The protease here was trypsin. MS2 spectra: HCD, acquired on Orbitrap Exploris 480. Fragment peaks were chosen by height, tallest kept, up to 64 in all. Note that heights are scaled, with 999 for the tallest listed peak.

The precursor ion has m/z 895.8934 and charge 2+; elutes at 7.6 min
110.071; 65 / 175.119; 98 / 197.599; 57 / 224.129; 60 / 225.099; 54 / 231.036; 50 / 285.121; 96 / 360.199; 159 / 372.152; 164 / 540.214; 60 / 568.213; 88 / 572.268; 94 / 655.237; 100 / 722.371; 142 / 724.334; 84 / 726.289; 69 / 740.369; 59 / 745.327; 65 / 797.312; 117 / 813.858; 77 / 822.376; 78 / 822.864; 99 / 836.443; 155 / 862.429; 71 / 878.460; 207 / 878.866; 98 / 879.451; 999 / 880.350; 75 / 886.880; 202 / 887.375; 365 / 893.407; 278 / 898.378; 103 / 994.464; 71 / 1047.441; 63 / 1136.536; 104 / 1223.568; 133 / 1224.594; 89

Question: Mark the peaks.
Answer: 110.071 = H immonium | 225.099 = internal SH | 285.121 = y2 | 372.152 = y3 | 540.214 = a5 | 568.213 = b5 | 572.268 = y5 | 655.237 = b6 | 724.334 = y14++ | 726.289 = b7 | 745.327 = b15-NH3++ | 797.312 = b8 | 813.858 = b16-NH3++ | 822.376 = b16++ | 880.350 = b9-H2O | 886.880 = p-H2O++ | 887.375 = p-NH3++ | 893.407 = y8 | 898.378 = b9 | 994.464 = y9 | 1136.536 = y11 | 1223.568 = y12

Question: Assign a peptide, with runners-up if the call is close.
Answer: NNDSHSAATPSHSISHE
Match probability: 0.99

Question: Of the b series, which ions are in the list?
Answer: b5, b6, b7, b8, b9 and b16.

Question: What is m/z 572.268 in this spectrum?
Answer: m/z 572.268 is due to y5, that is, the last 5 residues (SISHE), charge 1+.

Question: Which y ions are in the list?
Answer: y2, y3, y5, y8, y9, y11, y12 and y14.